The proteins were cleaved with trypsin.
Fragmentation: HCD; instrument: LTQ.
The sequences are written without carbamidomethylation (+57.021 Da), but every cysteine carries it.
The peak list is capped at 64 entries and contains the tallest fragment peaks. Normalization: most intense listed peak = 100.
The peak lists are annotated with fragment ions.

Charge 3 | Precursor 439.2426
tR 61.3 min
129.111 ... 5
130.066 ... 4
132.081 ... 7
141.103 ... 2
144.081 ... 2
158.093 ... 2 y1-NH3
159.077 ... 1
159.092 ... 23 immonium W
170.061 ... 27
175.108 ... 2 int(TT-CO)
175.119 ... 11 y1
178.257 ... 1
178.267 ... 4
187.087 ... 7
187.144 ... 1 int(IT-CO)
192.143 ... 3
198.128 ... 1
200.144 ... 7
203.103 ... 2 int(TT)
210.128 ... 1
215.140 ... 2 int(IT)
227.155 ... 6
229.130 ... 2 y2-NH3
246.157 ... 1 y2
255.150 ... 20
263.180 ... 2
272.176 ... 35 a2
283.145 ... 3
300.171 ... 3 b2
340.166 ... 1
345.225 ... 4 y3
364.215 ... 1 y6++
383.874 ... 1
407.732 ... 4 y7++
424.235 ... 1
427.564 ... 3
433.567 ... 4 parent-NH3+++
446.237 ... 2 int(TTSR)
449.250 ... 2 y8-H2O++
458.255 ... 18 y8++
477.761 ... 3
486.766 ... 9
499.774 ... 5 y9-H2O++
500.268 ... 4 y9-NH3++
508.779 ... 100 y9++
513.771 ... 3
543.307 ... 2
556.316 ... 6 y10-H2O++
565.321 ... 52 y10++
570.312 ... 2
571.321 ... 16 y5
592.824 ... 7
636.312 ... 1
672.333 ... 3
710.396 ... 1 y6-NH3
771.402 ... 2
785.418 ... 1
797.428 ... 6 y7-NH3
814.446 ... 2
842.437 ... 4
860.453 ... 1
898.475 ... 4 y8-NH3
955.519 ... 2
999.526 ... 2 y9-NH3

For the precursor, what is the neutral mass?
Applying (m/z − 1.00728) × 3 yields 1314.706 Da.

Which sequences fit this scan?
WITTSRPEVAR
Match probability: 0.99